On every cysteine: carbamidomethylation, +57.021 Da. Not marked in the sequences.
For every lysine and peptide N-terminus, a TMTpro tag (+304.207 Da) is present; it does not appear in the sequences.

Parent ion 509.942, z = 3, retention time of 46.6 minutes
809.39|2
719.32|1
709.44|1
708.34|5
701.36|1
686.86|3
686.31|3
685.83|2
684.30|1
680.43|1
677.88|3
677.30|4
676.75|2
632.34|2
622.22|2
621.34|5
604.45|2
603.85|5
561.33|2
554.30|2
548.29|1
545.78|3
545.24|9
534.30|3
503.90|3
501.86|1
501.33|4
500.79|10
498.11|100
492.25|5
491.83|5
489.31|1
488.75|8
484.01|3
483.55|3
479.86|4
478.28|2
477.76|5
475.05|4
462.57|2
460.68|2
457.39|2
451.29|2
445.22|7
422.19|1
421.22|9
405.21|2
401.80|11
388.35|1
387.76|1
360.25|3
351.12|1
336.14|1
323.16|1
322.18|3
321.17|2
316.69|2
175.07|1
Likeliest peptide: AANASTSSLVM[Oxidation]R (90%)
Modifications: oxidation on M11; Elemental formula: C56[13C]7H111N17[15N]2O22S; Backbone bonds with an ion: 6 of 11; Precursor neutral mass: 1526.804 Da
Fragment annotation:
498.11  b8++
401.80  b6-H2O++
421.22  y3+
545.24  b9-H2O++
488.75  b8-H2O++
603.85  b10++
621.34  y5+
708.34  y6+
534.30  y4+
322.18  y2+
809.39  y7+
622.22  y5+ 13C
422.19  y3+ 13C
709.44  y6+ 13C

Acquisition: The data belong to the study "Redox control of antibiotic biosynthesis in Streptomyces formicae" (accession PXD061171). The sample was obtained from Streptomyces formicae. The sample was digested using trypsin. MS/MS on Orbitrap Eclipse, fragmentation by CID. MS2 resolution: low (0.5 m/z tolerance).